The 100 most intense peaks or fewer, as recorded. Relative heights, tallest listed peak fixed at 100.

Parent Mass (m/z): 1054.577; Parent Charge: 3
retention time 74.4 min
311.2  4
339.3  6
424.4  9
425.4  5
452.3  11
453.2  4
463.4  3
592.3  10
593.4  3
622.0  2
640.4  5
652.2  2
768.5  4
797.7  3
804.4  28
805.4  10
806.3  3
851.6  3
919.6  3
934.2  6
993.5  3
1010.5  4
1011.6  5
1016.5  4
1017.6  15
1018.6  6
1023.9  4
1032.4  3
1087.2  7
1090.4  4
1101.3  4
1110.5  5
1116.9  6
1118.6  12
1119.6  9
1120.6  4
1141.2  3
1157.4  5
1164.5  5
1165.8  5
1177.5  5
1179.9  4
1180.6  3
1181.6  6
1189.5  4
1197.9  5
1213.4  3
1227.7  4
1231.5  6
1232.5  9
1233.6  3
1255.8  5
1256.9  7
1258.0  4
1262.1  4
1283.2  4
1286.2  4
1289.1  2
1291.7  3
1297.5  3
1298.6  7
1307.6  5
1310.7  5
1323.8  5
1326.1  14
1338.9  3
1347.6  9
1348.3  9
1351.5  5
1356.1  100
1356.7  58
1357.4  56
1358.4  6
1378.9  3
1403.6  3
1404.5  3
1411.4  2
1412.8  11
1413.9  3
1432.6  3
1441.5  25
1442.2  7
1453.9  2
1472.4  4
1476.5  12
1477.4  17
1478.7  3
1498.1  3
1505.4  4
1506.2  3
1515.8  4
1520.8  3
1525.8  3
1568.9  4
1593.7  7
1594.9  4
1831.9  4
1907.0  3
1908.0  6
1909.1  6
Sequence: LPAGLPTSLLTLYLDNNK(+6.02)ISNIPDEYFK(+6.02)
Match confidence: firm, 99%
Modified residues: a heavy SILAC label on K18 and a heavy SILAC label on K28; Chemical formula: C134[13C]12H229N33O44; Monoisotopic mass: 3160.7099 Da; Matched intensity: 35%; Cleavages seen: 12 of 27; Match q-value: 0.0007; From protein: Lumican (Lum, P51885); Position in protein: 199-226; Residues the ladder does not order: L1-P2, A3-G4, P6-T7, S8-L14, N16-K18, S20-I22, P23-D24, Y26-F27
Explained peaks: 463.4: y3, 592.3: y4, 804.4: y6, 1118.6: y9, 1231.5: y10, 1593.7: y13, 1256.9: y21²⁺, 1356.1: y23²⁺, 1476.5: y26²⁺, 339.3: b4, 452.3: b5, 1453.9: b14, 1568.9: b15, 1179.9: b22²⁺, 1505.4: b27²⁺, 1347.6: y11-H2O, 424.4: a5, 453.2: b5 isotope, 593.4: y4 isotope, 805.4: y6 isotope, 1119.6: y9 isotope, 1594.9: y13 isotope

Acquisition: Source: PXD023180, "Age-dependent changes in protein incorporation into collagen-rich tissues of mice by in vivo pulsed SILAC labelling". This sample is of Mus musculus origin. Sample conditions: treatment: pulsed SILAC heavy lysine diet. Enzyme used for proteolysis: trypsin. Frag. method: CID. Expect fragment mass errors of up to 0.5 m/z.